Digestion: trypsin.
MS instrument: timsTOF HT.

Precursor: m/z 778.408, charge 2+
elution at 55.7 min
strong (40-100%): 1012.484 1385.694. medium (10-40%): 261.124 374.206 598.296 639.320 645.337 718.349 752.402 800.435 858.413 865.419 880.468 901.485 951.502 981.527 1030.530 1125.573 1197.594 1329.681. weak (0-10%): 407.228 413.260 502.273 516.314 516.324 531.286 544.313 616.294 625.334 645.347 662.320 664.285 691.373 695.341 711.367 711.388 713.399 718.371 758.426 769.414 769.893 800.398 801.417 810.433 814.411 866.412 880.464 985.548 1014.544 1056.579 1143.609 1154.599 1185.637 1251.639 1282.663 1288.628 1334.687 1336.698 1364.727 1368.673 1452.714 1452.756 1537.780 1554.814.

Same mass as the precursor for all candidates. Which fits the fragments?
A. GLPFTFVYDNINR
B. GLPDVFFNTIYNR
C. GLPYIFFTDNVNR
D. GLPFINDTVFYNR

Best fit: C
In terms of matched b and y ions, the counts are 2 for A, 2 for B, 9 for C and 2 for D.

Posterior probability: 0.99
Ions assigned: y11 1385.694, y8 1012.484, y7 865.419, y6 718.349, y9 1125.573, int LPY 374.206, y10 1288.628, prec-NH3^2+ 769.893, y4 502.273, b6 691.373, b5 544.313, y11-NH3 1368.673
Likely co-fragmented peptide: MQLPQIKDEVSIAQIMTYPK, charge 3, m/z 778.41; its peaks: y3 407.228, y5 639.320, b6 711.388, y6 752.402, y7 880.464, y8 951.502